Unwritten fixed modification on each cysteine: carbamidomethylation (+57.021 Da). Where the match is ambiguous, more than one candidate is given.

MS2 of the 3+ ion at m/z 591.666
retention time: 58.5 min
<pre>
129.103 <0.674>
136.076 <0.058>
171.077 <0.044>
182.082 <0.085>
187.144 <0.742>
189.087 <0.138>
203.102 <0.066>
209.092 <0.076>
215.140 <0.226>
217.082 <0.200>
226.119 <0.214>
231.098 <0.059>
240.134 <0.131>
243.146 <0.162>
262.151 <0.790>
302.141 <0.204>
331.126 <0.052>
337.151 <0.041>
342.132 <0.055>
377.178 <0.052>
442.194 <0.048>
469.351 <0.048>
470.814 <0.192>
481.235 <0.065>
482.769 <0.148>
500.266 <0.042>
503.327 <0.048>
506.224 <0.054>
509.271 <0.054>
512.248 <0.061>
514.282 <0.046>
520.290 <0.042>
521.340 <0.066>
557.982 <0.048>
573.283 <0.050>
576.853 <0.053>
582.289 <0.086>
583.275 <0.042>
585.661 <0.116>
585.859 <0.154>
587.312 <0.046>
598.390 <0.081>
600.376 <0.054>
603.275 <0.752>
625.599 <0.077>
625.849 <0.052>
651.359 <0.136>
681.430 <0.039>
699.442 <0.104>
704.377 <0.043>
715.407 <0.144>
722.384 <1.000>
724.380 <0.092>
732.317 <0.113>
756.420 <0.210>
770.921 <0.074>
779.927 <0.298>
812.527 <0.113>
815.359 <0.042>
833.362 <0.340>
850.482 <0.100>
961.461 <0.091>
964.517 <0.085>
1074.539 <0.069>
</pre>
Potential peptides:
* TLEKKVIKTEPEDSR (0.99)
Modifications: none | Bond coverage: 13 of 14 | Protein: NGFI-A-binding protein 1 (NAB1, Q13506) | Residues: 473-487 | Organism: Homo sapiens | Neutral mass: 1771.976 Da | Order taken from the database: S14-R15
Explained peaks: 187.144 = a2, 203.102 = int TE-CO, 215.140 = b2, 231.098 = int TE, 262.151 = y2, 302.141 = y5++, 342.132 = int PED, 377.178 = y3, 469.351 = int KKVI, 470.814 = b8++, 481.235 = y8++, 506.224 = y4, 520.290 = y13+++, 521.340 = b9++, 557.982 = y14+++, 576.853 = b10-H2O++, 585.661 = prec-H2O+++, 585.859 = b10++, 587.312 = y10++, 600.376 = b5, 603.275 = y5, 651.359 = y11++, 681.430 = b6-H2O, 699.442 = b6, 715.407 = y12++, 732.317 = y6, 756.420 = b13++, 770.921 = y13-H2O++, 779.927 = y13++, 812.527 = b7, 815.359 = y7-H2O, 833.362 = y7, 961.461 = y8, 1074.539 = y9

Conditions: The sample material stems from Homo sapiens. Recorded for this sample: material: glioblastoma cell line cells. Spectra were acquired by HCD fragmentation.